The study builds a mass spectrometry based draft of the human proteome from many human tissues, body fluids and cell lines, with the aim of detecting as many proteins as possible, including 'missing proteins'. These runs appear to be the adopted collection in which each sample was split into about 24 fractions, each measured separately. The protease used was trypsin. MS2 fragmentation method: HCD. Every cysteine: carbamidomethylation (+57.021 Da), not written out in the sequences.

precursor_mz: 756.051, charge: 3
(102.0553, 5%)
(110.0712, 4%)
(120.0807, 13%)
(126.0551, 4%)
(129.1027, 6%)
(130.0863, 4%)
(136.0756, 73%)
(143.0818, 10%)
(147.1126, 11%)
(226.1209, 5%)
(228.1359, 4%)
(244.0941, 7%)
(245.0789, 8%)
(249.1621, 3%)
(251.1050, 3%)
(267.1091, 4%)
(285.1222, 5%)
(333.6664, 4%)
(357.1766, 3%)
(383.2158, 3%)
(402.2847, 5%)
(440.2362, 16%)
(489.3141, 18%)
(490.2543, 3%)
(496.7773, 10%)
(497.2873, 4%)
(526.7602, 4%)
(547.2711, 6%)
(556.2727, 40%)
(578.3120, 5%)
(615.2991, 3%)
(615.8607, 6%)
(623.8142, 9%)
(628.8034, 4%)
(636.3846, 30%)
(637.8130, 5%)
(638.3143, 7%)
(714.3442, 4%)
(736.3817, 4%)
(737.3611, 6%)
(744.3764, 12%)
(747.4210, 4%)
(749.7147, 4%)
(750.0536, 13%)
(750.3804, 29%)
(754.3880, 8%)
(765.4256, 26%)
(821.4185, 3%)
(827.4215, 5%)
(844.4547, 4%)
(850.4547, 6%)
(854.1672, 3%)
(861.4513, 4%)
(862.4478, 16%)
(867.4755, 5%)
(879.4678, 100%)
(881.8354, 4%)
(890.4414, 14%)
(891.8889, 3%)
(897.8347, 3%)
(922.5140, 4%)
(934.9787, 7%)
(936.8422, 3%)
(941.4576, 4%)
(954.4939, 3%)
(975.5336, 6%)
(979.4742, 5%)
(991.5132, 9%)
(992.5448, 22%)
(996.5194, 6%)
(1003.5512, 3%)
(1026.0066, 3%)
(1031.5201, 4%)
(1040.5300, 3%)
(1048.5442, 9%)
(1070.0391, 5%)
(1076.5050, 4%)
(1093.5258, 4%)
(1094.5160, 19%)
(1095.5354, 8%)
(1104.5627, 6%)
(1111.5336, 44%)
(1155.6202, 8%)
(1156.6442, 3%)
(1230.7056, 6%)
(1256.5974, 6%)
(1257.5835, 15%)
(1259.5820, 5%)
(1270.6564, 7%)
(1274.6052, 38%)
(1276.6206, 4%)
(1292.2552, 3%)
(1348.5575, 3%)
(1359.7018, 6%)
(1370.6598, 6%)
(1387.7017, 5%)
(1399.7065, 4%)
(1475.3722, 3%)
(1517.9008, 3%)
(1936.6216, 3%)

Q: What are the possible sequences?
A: (ac)-QNLERAIEDYINEFSVRK
Reliability: confident
Competing matches: nothing close

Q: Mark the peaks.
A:
imm. E 102.0553
imm. F 120.0807
y1-H2O 129.1027
y1-NH3 130.0863
imm. Y 136.0756
a1 143.0818
y1 147.1126
internal NL 228.1359
internal NE 244.0941
internal ED 245.0789
b2-H2O 267.1091
b2 285.1222
b5-NH3^2+ 333.6664
internal NLE 357.1766
y6^2+ 383.2158
y3 402.2847
y7^2+ 440.2362
y4 489.3141
b8-NH3^2+ 490.2543
y8^2+ 496.7773
b9-H2O^2+ 547.2711
b9^2+ 556.2727
y9^2+ 578.3120
b10-H2O^2+ 628.8034
y5 636.3846
b10^2+ 637.8130
b10^2+ iso1 638.3143
b6-H2O 736.3817
b6-NH3 737.3611
y6-H2O 747.4210
prec-H2O^3+ 750.0536
prec-NH3^3+ 750.3804
b6 754.3880
y6 765.4256
b7-NH3 850.4547
y7-H2O 861.4513
y7-NH3 862.4478
b7 867.4755
y7 879.4678
y15^2+ 934.9787
y8-NH3 975.5336
b8-NH3 979.4742
y16^2+ 991.5132
y8 992.5448
b8 996.5194
y17^2+ 1048.5442
b9-H2O 1093.5258
b9-NH3 1094.5160
b9 1111.5336
y9 1155.6202
b10-H2O 1256.5974
b10-NH3 1257.5835
y10 1270.6564
b10 1274.6052
b11-NH3 1370.6598
b11 1387.7017
y11 1399.7065

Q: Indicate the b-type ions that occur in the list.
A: b2, b6, b7, b8, b9, b10 and b11.

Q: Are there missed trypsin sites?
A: Missed cleavages: 2; C-terminal to R5 and R17.

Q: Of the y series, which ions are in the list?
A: y1, y3, y4, y5, y6, y7, y8, y9, y10, y11, y15, y16 and y17.

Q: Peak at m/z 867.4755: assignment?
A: mz=867.4755; ion=b7; description=the first 7 residues (QNLERAI), charge 1+